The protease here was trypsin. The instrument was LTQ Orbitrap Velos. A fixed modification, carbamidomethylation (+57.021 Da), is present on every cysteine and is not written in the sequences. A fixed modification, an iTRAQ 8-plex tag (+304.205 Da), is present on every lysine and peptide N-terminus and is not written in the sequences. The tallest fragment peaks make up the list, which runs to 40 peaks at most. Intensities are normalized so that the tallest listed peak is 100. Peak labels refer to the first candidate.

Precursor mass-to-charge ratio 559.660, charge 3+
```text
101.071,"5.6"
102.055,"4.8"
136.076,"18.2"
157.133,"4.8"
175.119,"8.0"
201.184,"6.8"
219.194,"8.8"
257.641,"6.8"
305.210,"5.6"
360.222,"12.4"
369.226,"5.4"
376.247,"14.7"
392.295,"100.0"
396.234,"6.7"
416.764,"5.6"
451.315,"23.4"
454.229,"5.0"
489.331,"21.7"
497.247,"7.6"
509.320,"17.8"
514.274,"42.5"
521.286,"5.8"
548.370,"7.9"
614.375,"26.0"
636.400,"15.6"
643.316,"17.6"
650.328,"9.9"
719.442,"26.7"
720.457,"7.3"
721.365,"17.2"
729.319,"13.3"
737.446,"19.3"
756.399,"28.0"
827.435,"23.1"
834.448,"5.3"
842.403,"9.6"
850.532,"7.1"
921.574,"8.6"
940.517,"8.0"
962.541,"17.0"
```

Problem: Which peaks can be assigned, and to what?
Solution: y4 (514.274) | y6 (756.399) | b4-H2O (719.442) | y7 (827.435) | b2 (489.331) | b4 (737.446) | y5 (643.316) | b3 (636.400) | b1 (376.247) | b6 (921.574) | y1 (175.119) | y8 (940.517) | y4-NH3 (497.247) | b5 (850.532) | y4++ (257.641) | y9++ (521.286) | intact tag (305.210) | imm(Q) (101.071) | imm(E) (102.055)

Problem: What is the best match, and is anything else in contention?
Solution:
1) ALFTLALEPQNR (0.99)